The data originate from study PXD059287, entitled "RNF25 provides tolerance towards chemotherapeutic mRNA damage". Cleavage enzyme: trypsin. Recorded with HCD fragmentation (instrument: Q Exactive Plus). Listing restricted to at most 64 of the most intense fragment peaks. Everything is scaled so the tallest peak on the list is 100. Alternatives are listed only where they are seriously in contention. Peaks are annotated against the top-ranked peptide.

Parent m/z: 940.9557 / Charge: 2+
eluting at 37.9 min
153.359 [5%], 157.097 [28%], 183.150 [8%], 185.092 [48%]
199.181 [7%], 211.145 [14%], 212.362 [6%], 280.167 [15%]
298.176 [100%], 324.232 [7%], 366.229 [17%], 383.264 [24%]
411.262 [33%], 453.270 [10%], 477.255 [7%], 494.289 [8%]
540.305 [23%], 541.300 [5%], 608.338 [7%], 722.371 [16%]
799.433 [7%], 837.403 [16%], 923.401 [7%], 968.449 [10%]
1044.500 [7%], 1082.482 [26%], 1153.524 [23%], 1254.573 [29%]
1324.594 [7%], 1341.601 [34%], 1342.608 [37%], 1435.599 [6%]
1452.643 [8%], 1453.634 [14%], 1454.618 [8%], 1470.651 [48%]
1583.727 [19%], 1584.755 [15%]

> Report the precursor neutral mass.
M = (m/z − 1.00728) × 2 = 1879.897 Da.

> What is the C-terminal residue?
It is lysine (K).

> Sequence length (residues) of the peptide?
Residues: 17.

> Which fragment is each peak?
y3 +SQK(+4) (366.229), y4 +Q (494.289), y5 +N (608.338), y6 +N (722.371), y7 +D (837.403), y8 +M (968.449), y9 +N (1082.482), y10 +A (1153.524), y11 +T (1254.573), y12 +S (1341.601), y13 +E (1470.651), y14 +I (1583.727), b2 +SP (185.092), b3 +L (298.176), b4 +I (411.262), b5 +E (540.305), b8 +STA (799.433), b10 +NM (1044.500), y4-NH3 (477.255), y12-NH3 (1324.594), y13-H2O (1452.643), y13-NH3 (1453.634), b3-H2O (280.167), a2 (157.097), a4 (383.264), int(PL-CO) (183.150), int(PL) (211.145), int(PLI) (324.232), int(PLIE) (453.270), y12 M+1 (1342.608)

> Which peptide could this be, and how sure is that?
SPLIESTANMDNNQSQK(+4), probability 99%

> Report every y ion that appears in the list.
y3, y4, y5, y6, y7, y8, y9, y10, y11, y12, y13 and y14.

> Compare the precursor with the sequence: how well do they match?
Theory gives m/z 940.9515; the error is then +4.5 ppm.

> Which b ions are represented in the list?
b2, b3, b4, b5, b8 and b10.

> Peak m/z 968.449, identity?
The ion observed at m/z 968.449 is y8. It represents the last 8 residues (MDNNQSQK), charge 1+.